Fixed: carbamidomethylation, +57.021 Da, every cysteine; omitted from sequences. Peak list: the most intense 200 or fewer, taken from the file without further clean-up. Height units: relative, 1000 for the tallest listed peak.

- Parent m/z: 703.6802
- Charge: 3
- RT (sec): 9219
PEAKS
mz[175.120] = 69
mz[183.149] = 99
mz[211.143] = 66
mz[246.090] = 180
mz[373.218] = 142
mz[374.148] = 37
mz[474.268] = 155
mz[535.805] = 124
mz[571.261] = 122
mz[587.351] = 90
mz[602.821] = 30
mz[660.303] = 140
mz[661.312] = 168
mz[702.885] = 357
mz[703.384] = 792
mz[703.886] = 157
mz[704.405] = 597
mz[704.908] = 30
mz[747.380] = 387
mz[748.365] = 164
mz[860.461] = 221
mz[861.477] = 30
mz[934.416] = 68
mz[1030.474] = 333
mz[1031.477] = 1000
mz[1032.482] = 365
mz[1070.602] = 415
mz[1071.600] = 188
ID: QYQDTQSSTPLLCLTPTR
Match confidence: good, 90%
Calculated mass: 2108.0208 Da
Error: -1.0 ppm
Bond coverage: 7 of 17
Residues whose order the peaks leave open: Q1-T9, P10-L11, P16-T17
Ions assigned: y1 = 175.120, y3 = 373.218, y4 = 474.268, y9^2 = 535.805, y5 = 587.351, y6 = 747.380, y7 = 860.461, y9 = 1070.602, y9 isotope = 1071.600

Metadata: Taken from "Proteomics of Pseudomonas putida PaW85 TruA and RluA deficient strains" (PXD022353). Species of origin: Pseudomonas putida KT2440. Proteins were cut into peptides with trypsin. Instrument = LTQ Orbitrap XL.